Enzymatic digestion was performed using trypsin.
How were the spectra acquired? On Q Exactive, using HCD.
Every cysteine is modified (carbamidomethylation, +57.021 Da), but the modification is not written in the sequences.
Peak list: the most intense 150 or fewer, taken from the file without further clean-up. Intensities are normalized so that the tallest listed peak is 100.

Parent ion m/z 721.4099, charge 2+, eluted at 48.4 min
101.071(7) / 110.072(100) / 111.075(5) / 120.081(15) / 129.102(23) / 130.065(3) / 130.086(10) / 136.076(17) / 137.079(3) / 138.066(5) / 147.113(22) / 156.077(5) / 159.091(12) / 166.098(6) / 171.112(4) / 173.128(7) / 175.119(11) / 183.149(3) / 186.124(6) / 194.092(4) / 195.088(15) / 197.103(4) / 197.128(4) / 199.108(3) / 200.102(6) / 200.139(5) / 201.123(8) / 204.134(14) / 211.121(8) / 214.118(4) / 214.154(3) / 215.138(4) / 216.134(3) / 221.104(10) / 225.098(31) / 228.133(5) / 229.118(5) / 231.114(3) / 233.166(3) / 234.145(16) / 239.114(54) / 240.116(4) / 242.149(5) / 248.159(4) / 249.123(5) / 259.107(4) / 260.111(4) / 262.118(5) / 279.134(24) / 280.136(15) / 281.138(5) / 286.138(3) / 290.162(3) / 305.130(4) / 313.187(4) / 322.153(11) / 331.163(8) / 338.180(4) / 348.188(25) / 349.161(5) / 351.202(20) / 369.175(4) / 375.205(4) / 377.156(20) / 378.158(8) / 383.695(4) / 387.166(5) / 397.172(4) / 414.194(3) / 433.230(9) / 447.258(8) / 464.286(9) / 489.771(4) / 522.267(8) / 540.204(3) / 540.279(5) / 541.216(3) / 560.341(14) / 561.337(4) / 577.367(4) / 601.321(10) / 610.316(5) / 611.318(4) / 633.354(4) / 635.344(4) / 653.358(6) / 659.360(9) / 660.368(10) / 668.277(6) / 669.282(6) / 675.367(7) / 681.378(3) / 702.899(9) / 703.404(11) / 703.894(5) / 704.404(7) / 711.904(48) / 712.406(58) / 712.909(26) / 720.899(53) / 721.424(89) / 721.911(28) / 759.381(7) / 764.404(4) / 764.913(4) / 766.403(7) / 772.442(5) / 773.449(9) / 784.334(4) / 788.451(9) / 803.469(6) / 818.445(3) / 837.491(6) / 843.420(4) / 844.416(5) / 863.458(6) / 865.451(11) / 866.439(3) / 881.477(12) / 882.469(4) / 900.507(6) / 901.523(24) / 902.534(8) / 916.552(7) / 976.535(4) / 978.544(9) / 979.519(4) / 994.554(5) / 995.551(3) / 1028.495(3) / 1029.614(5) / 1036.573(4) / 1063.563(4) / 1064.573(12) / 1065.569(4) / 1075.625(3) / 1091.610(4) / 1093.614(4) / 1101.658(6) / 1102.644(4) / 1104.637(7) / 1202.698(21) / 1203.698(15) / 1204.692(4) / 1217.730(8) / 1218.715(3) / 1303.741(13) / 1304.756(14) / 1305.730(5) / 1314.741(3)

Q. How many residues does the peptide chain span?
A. The peptide has 14 residues.

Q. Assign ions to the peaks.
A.
147.113 → y1+
204.134 → y2+
351.202 → y3+
464.286 → y4+
577.367 → y5+
1104.637 → y11+
1217.730 → y12+
1304.756 → y13+
225.098 → b2+
338.180 → b3+
383.695 → b8++
865.451 → b9+
433.230 → b9++
978.544 → b10+
489.771 → b10++
1091.610 → b11+
129.102 → y1-H2O+
130.086 → y1-NH3+
186.124 → y2-H2O+
447.258 → y4-NH3+
560.341 → y5-NH3+
773.449 → y7-NH3+
1029.614 → y10-H2O+
197.103 → a2+
712.406 → precursor-H2O++
313.187 → internal-VNV
110.072 → immonium H
120.081 → immonium F
111.075 → immonium H 13C
712.909 → precursor-H2O++ 13C

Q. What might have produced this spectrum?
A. HSLGSAVNVIIFGK
ID confidence: 95%
Apparently also in the isolation window: HTTSILLDLVNSK [z=2] - y2+ 234.145, b2+ 239.114, y3+ 348.188, b5+ 540.279, b6+ 653.358, y6+ 675.367, y7+ 788.451, b8+ 881.477, b9+ 994.554, y11+ 1202.698, y12+ 1303.741